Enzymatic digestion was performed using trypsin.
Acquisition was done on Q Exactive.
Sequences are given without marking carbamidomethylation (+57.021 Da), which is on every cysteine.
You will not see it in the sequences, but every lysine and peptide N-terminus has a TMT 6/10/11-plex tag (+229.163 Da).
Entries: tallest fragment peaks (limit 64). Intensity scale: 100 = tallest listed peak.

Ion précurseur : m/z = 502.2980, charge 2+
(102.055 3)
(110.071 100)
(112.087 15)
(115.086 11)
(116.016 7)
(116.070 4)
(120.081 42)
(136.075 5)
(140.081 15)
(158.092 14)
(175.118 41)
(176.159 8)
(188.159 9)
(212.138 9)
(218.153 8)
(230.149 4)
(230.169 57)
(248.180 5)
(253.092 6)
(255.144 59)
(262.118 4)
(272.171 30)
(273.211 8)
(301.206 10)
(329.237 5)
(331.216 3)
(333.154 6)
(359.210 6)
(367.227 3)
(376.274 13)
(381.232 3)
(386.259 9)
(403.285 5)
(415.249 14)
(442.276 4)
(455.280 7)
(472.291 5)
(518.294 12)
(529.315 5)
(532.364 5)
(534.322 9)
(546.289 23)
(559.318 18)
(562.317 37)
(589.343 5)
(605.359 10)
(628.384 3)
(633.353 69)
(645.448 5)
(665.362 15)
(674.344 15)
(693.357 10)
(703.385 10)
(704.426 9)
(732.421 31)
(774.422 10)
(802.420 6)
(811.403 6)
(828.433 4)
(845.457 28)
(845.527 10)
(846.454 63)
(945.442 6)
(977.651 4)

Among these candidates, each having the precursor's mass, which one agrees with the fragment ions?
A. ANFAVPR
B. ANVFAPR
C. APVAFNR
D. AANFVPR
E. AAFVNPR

Selected: A, ANFAVPR.

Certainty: 99%
Labelled peaks:
175.118	y1 +R
272.171	y2 +P
442.276	y4 +AV
589.343	y5 +F
703.385	y6 +N
301.206	b1 +A
415.249	b2 +N
562.317	b3 +F
633.353	b4 +A
732.421	b5 +V
158.092	y1-NH3
255.144	y2-NH3
273.211	a1
534.322	a3
605.359	a4
704.426	a5
333.154	int(NFA)
112.087	imm(R-NH3)
120.081	imm(F)
230.169	whole tag